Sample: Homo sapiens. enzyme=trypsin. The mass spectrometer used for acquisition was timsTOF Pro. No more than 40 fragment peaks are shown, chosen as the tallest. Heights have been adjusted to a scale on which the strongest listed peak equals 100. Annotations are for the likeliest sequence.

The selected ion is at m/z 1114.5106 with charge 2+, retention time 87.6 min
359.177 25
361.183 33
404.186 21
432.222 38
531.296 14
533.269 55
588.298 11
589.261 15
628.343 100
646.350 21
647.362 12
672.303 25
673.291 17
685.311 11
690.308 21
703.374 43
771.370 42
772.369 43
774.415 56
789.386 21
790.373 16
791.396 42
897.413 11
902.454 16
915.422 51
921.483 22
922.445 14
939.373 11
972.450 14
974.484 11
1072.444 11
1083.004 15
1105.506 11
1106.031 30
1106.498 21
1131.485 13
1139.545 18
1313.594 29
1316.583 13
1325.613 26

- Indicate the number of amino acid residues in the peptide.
  Residues: 20.

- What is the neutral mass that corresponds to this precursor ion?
  That works out to 2227.007 Da: (m/z − 1.00728) × 2.

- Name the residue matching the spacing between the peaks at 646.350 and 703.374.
  With a residue mass of 57.021, glycine (G) matches the gap of 57.024.

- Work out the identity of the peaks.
  b3 (359.177) | y3 (361.183) | y4 (432.222) | y5 (533.269) | y6-H2O (628.343) | y6 (646.350) | y7 (703.374) | y8 (774.415) | b8-H2O (897.413) | b8 (915.422) | y9 (921.483) | b9-NH3 (1072.444) | prec-H2O 2+ (1105.506) | y11 (1139.545) | y12 (1313.594)

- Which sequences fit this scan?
  IC[+71.0371]ALDDNVC[+71.0371]M[+15.9949]AFAGLTADAR [confident, 99%]

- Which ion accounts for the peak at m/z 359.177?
  The signal at m/z 359.177 is annotated b3: the first 3 residues (ICA), charge 1+.

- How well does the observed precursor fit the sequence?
  Error -0.2 ppm vs. calculated m/z 1114.5109.

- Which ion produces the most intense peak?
  It is y6-H2O at m/z 628.343: the last 6 residues (LTADAR), charge 1+ after loss of water.

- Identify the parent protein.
  Proteasome subunit alpha type-7 (PSMA7, O14818), residues 62 to 81.